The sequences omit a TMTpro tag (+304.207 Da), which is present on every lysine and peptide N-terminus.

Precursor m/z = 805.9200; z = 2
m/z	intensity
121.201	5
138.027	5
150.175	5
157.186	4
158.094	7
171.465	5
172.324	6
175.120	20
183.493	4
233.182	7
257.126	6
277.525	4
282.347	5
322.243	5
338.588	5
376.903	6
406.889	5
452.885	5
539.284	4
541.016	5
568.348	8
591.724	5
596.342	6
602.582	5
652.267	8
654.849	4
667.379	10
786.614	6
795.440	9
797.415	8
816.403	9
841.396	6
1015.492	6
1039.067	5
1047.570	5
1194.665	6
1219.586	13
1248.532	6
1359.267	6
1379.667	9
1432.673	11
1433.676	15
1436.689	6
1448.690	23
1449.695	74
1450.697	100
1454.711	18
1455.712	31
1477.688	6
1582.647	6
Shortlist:
1) SGFAQQQQQER, 0.99
Explained intensity: 18%
Bonds covered: 5 of 10
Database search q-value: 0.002
Order taken from the database: G2-F3, Q6-E10
Peak annotations:
| m/z | ion |
|---|---|
| 175.12 | y1 |
| 816.40 | y6 |
| 1015.49 | y8 |
| 1219.59 | y10 |
| 596.34 | b3 |
| 667.38 | b4 |
| 795.44 | b5 |
| 158.09 | y1-NH3 |
| 568.35 | a3 |
| 797.42 | parent-NH3^2 |

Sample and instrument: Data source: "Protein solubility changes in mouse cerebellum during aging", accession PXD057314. The specimen is from Mus musculus. Sample conditions: run type: fraction series; material: cerebellum; fraction: 54. The protein sample was treated with trypsin for digestion. Run on Orbitrap Exploris 480, fragmented with HCD.